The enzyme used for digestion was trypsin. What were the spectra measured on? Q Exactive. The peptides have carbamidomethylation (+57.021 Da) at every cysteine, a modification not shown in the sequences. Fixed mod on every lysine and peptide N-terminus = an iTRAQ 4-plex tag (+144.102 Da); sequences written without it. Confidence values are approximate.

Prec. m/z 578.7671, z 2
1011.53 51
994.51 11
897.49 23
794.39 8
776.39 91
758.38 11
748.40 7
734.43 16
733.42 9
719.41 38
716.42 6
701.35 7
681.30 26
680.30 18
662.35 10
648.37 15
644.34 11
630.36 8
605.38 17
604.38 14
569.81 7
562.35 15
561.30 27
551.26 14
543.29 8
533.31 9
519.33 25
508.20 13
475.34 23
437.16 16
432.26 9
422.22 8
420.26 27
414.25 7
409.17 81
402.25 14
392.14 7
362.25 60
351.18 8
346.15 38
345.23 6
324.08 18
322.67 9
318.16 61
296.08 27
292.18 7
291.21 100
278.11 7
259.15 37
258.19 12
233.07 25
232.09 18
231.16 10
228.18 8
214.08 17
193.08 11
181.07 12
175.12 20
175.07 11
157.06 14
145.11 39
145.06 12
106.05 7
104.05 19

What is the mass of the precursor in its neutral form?
It is 1155.520 Da, since (m/z − 1.00728) × 2 gives that value.

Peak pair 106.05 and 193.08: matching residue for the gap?
Difference 87.03, in line with serine (S) (residue mass 87.03).

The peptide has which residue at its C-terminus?
Serine (S).

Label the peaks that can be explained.
- y1+ +S, 106.05
- y2+ +S, 193.08
- b1+ +L, 258.19
- b2+ +S, 345.23
- b3+ +S, 432.26
- b4+ +E, 561.30
- b5+ +T, 662.35
- b7+ +GG, 776.39
- y2-H2O+, 175.07
- y3-H2O+, 232.09
- b3-H2O+, 414.25
- b4-H2O+, 543.29
- b5-H2O+, 644.34
- b6-H2O+, 701.35
- b7-H2O+, 758.38
- a4+, 533.31
- a7+, 748.40
- immonium M, 104.05
- cleaved tag, 145.11

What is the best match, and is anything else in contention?
LSSETGGMGSS (prob. 0.99)

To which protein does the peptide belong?
Poly(rC)-binding protein 2 (Pcbp2, Q61990), residues 352 to 362.

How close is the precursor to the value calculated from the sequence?
We calculate m/z 578.7673, so the error is -0.3 ppm.

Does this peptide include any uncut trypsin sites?
Missed sites: 0.

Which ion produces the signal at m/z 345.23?
The ion b2+ gives the peak at m/z 345.23; it corresponds to the first 2 residues (LS), charge 1+.